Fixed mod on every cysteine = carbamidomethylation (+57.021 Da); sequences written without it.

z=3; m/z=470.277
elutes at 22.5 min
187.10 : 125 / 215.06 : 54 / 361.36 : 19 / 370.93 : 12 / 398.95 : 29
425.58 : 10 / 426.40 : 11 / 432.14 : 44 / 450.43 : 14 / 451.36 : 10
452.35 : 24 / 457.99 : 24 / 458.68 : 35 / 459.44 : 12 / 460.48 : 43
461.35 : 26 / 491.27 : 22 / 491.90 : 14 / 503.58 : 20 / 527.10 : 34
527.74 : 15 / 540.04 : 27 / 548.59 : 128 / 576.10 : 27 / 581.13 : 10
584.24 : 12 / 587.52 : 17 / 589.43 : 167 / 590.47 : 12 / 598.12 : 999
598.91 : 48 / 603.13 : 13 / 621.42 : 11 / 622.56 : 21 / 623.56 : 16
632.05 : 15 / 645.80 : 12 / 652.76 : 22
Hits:
- DVVNHEKLLITK: almost certain, 99%
PTMs: none; Formula: C63H109N17O19; Calculated mass: 1407.8086 Da; Bond coverage: 2 of 11; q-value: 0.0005; From protein: Large ribosomal subunit protein uL4 (rplD, P42921); Protein positions: 185-196; Taxon: Bacillus subtilis; Precursor neutral mass: 1407.809 Da; Cleavage: one end was not made by the enzyme; Residues whose order the peaks leave open: D1-V2, N4-K12
Matched peaks:
| m/z | ion |
|---|---|
| 598.12 | y10++ |
| 548.59 | y9++ |
| 187.10 | a2 |
| 215.06 | b2 |

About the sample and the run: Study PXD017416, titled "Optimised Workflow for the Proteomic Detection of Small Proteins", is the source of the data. In terms of species, the sample is from Bacillus subtilis subsp. subtilis str. 168. Proteins were digested with trypsin. How were the ions fragmented? By CID. MS2 resolution: low (0.5 m/z tolerance).